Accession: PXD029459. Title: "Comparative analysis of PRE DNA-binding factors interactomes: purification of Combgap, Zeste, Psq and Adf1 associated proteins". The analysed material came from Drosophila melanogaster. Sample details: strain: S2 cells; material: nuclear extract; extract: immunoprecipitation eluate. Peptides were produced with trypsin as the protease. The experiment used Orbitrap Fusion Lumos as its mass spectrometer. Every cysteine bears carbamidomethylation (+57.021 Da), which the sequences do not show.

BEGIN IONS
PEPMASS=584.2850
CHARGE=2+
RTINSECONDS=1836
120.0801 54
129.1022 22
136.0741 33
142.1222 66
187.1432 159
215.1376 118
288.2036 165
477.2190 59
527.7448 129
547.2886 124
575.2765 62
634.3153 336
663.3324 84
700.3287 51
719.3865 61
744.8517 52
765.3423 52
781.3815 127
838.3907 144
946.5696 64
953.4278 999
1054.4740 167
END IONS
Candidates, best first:
1) LTN(+0.98)GFSGSDLR, 0.99
Mods: deamidation on N3 | Formula: C49H78N14O19 | Error: -1.1 ppm | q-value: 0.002 | Source protein: GH08677p (nmd, Q9VL02) | Position in protein: 296-306 | Precursor neutral mass: 1166.555 Da | Order taken from the database: G7-S8, L10-R11
Ions assigned: immonium F 120.0801; a2 187.1432; b2 215.1376; y2 288.2036; y9++ 477.2190; y10++ 527.7448; y5 547.2886; precursor-H2O++ 575.2765; y6 634.3153; b8 765.3423; y7 781.3815; y8 838.3907; y9 953.4278; y10 1054.4740